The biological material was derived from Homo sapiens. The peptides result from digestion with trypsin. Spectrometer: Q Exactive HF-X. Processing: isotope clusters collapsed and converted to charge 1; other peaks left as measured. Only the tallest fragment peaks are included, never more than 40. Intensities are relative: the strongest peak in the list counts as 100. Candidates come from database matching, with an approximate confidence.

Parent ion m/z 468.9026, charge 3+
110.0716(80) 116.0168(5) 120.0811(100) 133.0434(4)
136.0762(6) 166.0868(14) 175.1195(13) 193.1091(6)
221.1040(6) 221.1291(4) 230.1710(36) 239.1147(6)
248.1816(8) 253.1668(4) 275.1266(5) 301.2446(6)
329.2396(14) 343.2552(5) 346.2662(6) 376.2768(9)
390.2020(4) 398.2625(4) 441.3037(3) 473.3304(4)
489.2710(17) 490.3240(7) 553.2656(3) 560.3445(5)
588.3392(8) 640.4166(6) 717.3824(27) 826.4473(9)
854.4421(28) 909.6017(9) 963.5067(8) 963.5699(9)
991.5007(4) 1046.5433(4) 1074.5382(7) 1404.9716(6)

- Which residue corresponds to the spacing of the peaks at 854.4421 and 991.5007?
  The residue matching the gap of 137.0586 is histidine (H), residue mass 137.0589.

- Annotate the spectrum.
  166.0868 y1; 329.2396 b1; 489.2710 b2; 588.3392 b3; 717.3824 b4; 854.4421 b5; 991.5007 b6; 1074.5382 b7-H2O; 301.2446 a1; 560.3445 a3; 826.4473 a5; 963.5067 a6; 221.1040 int HT-H2O; 239.1147 int HT; 275.1266 int HH; 110.0716 imm H; 120.0811 imm F; 133.0434 imm C(cam); 230.1710 intact tag

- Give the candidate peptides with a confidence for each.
  (tmt)-VC(cam)VEHHTFF
Confidence in the match: 99%
Alternatives: none

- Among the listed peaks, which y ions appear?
  y1.

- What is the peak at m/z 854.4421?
  m/z 854.4421 is b5: the first 5 residues (VCVEH), charge 1+.